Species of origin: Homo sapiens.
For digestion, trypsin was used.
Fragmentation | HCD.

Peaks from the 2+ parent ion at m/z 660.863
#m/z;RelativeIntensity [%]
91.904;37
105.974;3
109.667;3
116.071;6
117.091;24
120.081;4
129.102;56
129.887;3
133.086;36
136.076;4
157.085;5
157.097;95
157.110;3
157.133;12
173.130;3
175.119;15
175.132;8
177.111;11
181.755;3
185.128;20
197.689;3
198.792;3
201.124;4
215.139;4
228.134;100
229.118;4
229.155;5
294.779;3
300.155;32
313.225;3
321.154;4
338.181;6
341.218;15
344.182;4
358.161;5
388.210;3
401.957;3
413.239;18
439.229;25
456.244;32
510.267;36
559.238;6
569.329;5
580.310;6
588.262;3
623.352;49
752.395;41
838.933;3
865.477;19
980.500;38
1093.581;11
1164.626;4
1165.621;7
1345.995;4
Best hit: (+43.01)-LALDLEIATYR
P(correct): 0.50
Also possible: (+43.01)-LALDIEIATYR, probability 0.50
The I/L forms fit the peaks equally well.
Measured neutral mass: 1319.711 Da
Peak labels (first sequence): a1+ at 129.102; Y immonium at 136.076; b1+ at 157.097; internal-AL-CO at 157.133; y1+ at 175.119; internal-AL at 185.128; internal-LD-CO at 201.124; b2+ at 228.134; internal-LD at 229.118; internal-ALD at 300.155; a3+ at 313.225; y2-NH3+ at 321.154; y2+ at 338.181; b3+ at 341.218; internal-DLE at 358.161; internal-ALDL at 413.239; y3+ at 439.229; b4+ at 456.244; y4+ at 510.267; b5+ at 569.329; y5+ at 623.352; y6+ at 752.395; y7+ at 865.477; y8+ at 980.500; y9+ at 1093.581; y10+ at 1164.626